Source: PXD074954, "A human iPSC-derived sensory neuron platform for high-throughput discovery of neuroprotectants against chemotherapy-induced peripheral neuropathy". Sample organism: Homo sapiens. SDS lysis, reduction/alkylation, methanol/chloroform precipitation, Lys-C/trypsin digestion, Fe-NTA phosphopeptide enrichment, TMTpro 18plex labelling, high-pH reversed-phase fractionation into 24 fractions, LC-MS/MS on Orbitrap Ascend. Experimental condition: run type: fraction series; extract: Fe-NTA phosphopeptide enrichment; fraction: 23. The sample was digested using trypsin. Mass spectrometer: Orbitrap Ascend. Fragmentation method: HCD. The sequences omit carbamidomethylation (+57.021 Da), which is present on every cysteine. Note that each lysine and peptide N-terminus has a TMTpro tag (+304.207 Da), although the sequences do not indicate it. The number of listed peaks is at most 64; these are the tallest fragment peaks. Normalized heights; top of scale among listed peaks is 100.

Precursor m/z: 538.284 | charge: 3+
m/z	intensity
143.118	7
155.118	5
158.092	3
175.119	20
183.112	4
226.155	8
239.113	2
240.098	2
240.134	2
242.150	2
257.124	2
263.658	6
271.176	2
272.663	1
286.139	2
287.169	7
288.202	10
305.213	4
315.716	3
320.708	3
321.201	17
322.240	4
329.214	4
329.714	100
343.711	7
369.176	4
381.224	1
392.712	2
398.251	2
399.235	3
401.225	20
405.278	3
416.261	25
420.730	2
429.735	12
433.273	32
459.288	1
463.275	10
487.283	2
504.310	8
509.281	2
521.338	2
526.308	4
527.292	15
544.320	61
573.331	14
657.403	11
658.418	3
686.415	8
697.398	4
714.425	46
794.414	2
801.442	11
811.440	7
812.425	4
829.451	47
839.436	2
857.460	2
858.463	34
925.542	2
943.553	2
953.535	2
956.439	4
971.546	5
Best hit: QAS[+79.9663]LDGLQQLR
Match confidence: confident
Calculated monoisotopic mass: 1611.8306 Da | Protein match: TBC1 domain family member 25 (TBC1D25, Q3MII6) | Position in protein: 504-514 | Species: Homo sapiens | Measured neutral mass: 1611.830 Da
Marked peaks: 175.119 [y1 +R] | 288.202 [y2 +L] | 416.261 [y3 +Q] | 544.320 [y4 +Q] | 272.663 [y4 2+] | 657.403 [y5 +L] | 714.425 [y6 +G] | 829.451 [y7 +D] | 433.273 [b1 +Q] | 504.310 [b2 +A] | 956.439 [b6] | 158.092 [y1-NH3] | 271.176 [y2-NH3] | 398.251 [y3-H2O] | 399.235 [y3-NH3] | 526.308 [y4-H2O] | 527.292 [y4-NH3] | 697.398 [y6-NH3] | 811.440 [y7-H2O] | 812.425 [y7-NH3] | 487.283 [b2-NH3] | 573.331 [b3-H3PO4] | 686.415 [b4-H3PO4] | 801.442 [b5-H3PO4] | 858.463 [b6-H3PO4] | 971.546 [b7-H3PO4] | 405.278 [a1] | 242.150 [int LQ] | 257.124 [int QQ] | 286.139 [int LDG] | 305.213 [intact tag]